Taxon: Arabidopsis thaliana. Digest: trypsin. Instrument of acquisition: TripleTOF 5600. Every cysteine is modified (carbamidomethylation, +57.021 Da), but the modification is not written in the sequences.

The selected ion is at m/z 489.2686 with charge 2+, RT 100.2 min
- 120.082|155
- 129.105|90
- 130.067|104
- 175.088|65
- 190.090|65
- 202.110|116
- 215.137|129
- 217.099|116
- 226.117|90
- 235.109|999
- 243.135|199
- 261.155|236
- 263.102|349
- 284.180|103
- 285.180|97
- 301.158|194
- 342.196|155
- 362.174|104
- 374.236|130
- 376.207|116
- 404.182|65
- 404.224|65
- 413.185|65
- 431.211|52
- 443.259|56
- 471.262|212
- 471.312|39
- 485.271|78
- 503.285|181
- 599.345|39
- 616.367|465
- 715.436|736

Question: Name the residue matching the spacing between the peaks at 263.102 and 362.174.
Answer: The difference is 99.072, which corresponds to valine (V), residue mass 99.068.

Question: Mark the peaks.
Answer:
  261.155 y2
  374.236 y3
  503.285 y4
  616.367 y5
  715.436 y6
  263.102 b2
  362.174 b3
  485.271 y4-H2O
  243.135 y4-H2O²⁺
  599.345 y5-NH3
  235.109 a2
  120.082 imm(F)

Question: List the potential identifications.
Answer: DFVLELNK [confident]

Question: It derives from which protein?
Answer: Caffeoyl-CoA O-methyltransferase 1 (CCOAOMT1, O49499), residues 226 to 233.

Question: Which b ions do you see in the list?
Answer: b2 and b3.

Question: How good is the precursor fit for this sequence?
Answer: With a calculated m/z of 489.2687, the error comes to -0.3 ppm.